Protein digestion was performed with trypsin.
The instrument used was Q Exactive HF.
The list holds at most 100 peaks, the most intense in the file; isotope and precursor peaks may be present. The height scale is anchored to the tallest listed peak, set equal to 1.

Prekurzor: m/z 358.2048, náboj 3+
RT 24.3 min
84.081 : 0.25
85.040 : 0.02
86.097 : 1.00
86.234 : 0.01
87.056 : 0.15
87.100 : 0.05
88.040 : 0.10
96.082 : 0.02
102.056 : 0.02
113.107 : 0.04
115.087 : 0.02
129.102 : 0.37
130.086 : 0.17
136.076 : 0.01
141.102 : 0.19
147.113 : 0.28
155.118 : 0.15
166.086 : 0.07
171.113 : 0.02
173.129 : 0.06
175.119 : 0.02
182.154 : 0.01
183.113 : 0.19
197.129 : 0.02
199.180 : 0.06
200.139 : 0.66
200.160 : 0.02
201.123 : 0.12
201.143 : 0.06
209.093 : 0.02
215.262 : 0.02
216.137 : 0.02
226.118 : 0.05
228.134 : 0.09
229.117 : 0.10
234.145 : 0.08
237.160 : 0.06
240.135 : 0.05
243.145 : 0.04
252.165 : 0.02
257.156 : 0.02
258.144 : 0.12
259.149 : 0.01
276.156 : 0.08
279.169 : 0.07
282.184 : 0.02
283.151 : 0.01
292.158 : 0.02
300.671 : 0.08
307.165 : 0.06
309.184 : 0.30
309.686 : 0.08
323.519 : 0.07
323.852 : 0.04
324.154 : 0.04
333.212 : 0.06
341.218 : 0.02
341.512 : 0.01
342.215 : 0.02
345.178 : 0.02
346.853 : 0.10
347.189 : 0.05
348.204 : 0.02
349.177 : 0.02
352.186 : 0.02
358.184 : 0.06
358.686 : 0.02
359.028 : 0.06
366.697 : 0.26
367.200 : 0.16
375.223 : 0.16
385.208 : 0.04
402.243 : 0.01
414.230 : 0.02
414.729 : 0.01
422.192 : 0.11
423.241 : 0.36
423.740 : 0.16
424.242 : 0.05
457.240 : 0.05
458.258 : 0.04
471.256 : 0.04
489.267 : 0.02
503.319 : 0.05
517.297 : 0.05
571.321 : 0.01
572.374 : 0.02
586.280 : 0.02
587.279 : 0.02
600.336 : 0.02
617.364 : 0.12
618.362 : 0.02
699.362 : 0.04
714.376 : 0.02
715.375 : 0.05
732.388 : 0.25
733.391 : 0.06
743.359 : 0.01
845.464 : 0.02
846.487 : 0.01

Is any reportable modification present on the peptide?
The answer is no.

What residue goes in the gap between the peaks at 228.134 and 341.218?
The residue mass of leucine or isoleucine (L/I) is 113.084, which matches the gap of 113.084.

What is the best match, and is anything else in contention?
NILDNKVEK, probability 0.99

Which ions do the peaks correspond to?
y1 = 147.11, y2 = 276.16, y3 = 375.22, y4 = 503.32, y4^2 = 252.17, y5 = 617.36, y5^2 = 309.18, y6 = 732.39, y6^2 = 366.70, y7 = 845.46, y7^2 = 423.24, b2 = 228.13, b3 = 341.22, y1-H2O = 129.10, y1-NH3 = 130.09, y2-H2O = 258.14, y5-NH3 = 600.34, y5-NH3^2 = 300.67, y6-H2O = 714.38, y7-H2O^2 = 414.23, a1 = 87.06, a2 = 200.14, LD-CO internal = 201.12, LD internal = 229.12, NK internal = 243.15, NKV internal = 342.22, DNKV internal = 457.24, LDNK internal = 471.26, immonium K-NH3 = 84.08, immonium L/I = 86.10, immonium D = 88.04, immonium E = 102.06, immonium L/I 13C = 87.10, a2 13C = 201.14, y2-H2O 13C = 259.15, y5^2 13C = 309.69, y6^2 13C = 367.20, y7-H2O^2 13C = 414.73, y7^2 13C = 423.74, y7^2 13C2 = 424.24, y5 13C = 618.36, y6 13C = 733.39